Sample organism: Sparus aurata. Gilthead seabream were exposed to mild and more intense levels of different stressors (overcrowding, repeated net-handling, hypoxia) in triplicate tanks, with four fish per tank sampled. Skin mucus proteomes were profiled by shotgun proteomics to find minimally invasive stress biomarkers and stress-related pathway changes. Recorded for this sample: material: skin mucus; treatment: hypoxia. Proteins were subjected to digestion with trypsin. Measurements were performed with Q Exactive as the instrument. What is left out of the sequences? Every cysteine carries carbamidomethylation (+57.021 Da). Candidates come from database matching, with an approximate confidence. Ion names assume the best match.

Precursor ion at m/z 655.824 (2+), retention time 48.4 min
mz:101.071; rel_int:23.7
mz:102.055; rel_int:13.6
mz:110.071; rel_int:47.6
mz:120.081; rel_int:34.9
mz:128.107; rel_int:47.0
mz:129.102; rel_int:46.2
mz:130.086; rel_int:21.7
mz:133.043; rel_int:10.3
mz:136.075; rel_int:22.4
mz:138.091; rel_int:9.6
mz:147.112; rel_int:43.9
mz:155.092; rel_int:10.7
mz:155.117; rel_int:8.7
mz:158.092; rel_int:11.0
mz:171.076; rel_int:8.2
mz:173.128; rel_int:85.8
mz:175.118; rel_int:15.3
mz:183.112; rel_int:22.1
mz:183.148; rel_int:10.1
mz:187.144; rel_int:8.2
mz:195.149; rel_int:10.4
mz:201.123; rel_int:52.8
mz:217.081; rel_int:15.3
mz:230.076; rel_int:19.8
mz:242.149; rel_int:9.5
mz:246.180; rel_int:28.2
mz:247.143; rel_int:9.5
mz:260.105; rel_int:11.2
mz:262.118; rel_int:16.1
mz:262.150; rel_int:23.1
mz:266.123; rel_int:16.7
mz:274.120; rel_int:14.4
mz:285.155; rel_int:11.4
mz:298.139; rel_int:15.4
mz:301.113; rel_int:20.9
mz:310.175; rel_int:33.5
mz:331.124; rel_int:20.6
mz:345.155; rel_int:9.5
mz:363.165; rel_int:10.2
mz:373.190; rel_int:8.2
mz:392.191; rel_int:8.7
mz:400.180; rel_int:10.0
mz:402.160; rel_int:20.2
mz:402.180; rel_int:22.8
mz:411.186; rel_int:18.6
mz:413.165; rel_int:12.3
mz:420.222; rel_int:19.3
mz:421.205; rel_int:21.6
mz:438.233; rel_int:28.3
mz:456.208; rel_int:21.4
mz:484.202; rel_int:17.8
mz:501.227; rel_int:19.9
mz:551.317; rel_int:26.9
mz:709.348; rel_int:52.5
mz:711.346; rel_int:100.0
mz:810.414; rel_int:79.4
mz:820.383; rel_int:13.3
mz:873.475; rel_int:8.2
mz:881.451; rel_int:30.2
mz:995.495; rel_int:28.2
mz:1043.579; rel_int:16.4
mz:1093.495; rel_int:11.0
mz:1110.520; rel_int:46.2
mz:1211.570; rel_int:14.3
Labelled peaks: {"101.07": "imm(Q)", "129.10": "y1-H2O", "130.09": "y1-NH3", "133.04": "imm(C(cam))", "136.08": "imm(Y)", "147.11": "y1", "173.13": "a2", "183.11": "b2-H2O", "201.12": "b2", "217.08": "internal TD", "230.08": "internal DN", "242.15": "internal LQ", "260.11": "internal VC", "274.12": "internal CL", "285.16": "internal NAV", "298.14": "b3-H2O", "301.11": "internal DNA", "310.18": "y2", "331.12": "internal TDN", "373.19": "internal VCL", "400.18": "internal DNAV", "402.16": "internal TDNA", "402.18": "internal CLQ", "413.17": "b4-NH3", "420.22": "y3-H2O", "421.21": "y3-NH3", "438.23": "y3", "484.20": "b5-NH3", "501.23": "b5", "551.32": "y4", "711.35": "y5", "810.41": "y6", "881.45": "y7", "995.50": "y8", "1093.50": "y9-NH3", "1110.52": "y9", "1211.57": "y10"}
Proposed sequence: VTDNAVCLQYK (prob. 99%)
Matched intensity: 68%
Cleavages seen: 10 of 10
Taxon: Sparus aurata
Neutral mass: 1309.633 Da
Order not fixed by the main ion series: none